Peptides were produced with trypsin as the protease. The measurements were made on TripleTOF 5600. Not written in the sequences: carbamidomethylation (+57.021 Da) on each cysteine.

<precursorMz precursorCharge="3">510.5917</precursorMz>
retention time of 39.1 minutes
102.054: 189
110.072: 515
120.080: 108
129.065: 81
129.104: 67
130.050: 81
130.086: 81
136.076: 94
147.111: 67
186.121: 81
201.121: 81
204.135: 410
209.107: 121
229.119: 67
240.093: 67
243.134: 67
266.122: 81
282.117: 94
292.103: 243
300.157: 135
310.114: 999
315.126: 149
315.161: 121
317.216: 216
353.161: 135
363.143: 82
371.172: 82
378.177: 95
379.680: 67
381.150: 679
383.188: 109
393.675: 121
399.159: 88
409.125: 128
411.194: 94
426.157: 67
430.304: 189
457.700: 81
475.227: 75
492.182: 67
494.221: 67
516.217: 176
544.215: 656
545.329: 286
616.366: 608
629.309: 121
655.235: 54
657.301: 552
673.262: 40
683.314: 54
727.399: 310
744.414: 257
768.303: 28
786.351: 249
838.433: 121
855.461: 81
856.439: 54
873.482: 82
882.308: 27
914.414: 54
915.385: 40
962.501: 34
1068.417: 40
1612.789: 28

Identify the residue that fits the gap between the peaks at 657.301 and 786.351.
Spacing 129.050 -> glutamate (E), residue mass 129.043.

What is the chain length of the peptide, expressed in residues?
Length: 14 residues.

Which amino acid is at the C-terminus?
K = lysine.

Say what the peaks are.
102.05 → Imm-E
110.07 → Imm-H
129.10 → y1-H2O
130.09 → y1-NH3
136.08 → Imm-Y
147.11 → y1
204.14 → y2
229.12 → internal DL
243.13 → internal LE
282.12 → a3
292.10 → b3-H2O
300.16 → internal ADL
310.11 → b3
317.22 → y3
363.14 → b4-H2O
381.15 → b4
393.68 → b7^2+
430.30 → y4
457.70 → b8^2+
516.22 → a5
544.22 → b5
545.33 → y5
616.37 → y6
629.31 → a6
657.30 → b6
683.31 → b13-H2O^2+
727.40 → y7-NH3
744.41 → y7
786.35 → b7
855.46 → y8-H2O
856.44 → y8-NH3
873.48 → y8
914.41 → b8

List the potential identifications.
DGHAYLEQADLLGK
Posterior probability: 99%

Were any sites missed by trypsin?
Zero.